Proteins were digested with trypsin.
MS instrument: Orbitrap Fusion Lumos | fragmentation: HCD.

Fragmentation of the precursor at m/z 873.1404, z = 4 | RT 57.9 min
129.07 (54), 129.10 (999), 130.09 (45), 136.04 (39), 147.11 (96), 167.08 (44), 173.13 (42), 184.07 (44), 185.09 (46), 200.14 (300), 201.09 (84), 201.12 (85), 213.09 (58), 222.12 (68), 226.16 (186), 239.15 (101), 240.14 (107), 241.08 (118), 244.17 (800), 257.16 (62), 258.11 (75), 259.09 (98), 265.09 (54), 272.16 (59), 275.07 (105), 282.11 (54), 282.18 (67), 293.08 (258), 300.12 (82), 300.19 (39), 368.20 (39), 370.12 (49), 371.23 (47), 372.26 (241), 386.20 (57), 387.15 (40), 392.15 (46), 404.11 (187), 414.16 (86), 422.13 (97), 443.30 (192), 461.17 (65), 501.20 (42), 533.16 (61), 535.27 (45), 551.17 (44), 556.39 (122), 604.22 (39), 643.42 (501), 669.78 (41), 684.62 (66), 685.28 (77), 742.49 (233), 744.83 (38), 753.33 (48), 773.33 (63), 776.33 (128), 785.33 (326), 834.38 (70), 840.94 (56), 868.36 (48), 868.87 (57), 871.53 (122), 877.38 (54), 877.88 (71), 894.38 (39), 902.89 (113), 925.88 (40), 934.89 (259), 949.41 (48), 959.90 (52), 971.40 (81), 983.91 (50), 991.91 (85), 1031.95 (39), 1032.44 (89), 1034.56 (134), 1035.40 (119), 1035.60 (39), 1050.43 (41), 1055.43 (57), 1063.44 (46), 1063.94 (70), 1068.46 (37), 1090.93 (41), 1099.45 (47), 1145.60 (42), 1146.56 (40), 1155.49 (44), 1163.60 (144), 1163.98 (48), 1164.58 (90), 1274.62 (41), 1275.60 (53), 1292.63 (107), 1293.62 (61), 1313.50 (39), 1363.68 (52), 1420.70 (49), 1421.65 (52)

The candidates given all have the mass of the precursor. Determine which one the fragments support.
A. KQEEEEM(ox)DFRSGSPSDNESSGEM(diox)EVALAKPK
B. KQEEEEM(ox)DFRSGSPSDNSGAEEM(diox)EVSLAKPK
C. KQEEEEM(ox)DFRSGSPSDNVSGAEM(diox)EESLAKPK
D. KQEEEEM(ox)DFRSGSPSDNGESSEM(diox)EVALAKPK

Choice B (KQEEEEM(ox)DFRSGSPSDNSGAEEM(diox)EVSLAKPK).

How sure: 90%
Assignments: int GA (129.07) | y1-H2O (129.10) | y1-NH3 (130.09) | y1 (147.11) | int SL-CO (173.13) | b3-NH3 2+ (185.09) | int AK (200.14) | int AE (201.09) | int SL (201.12) | y2-H2O (226.16) | b2-H2O (239.15) | b2-NH3 (240.14) | int EE-H2O (241.08) | y2 (244.17) | b2 (257.16) | int QE (258.11) | int EE (259.09) | int EM(diox)-CO (265.09) | int SLA (272.16) | int EM(diox)-H2O (275.07) | int PSD-H2O (282.11) | int VSL-H2O (282.18) | int EM(diox) (293.08) | int PSD (300.12) | int VSL (300.19) | b3-H2O (368.20) | int VSLA (371.23) | y3 (372.26) | b3 (386.20) | int QEE (387.15) | int M(diox)EV (392.15) | int EEM(diox)-H2O (404.11) | int PSDN (414.16) | int EEM(diox) (422.13) | y4 (443.30) | int PSDNS (501.20) | int EEM(diox)E (551.17) | y5 (556.39) | y6 (643.42) | b10 2+ (669.78) | y7 (742.49) | b6 (773.33) | b21 3+ (776.33) | b13 2+ (785.33) | b15-H2O 2+ (868.36) | prec-NH3 4+ (868.87) | y8 (871.53) | b15 2+ (877.38) | b15 2+ iso1 (877.88) | b16-H2O 2+ (925.88) | b16 2+ (934.89) | y26 3+ (949.41) | b8-CH4SO (971.40) | b17 2+ (991.91) | y9 (1034.56) | b8 (1035.40) | b19-NH3 2+ (1055.43) | b19 2+ (1063.94) | b20-NH3 2+ (1090.93) | b20 2+ (1099.45) | y10-H2O (1145.60) | y10-NH3 (1146.56) | y10 (1163.60) | b21 2+ (1163.98) | y11-H2O (1274.62) | y11-NH3 (1275.60) | y11 (1292.63) | y12 (1363.68) | y13 (1420.70)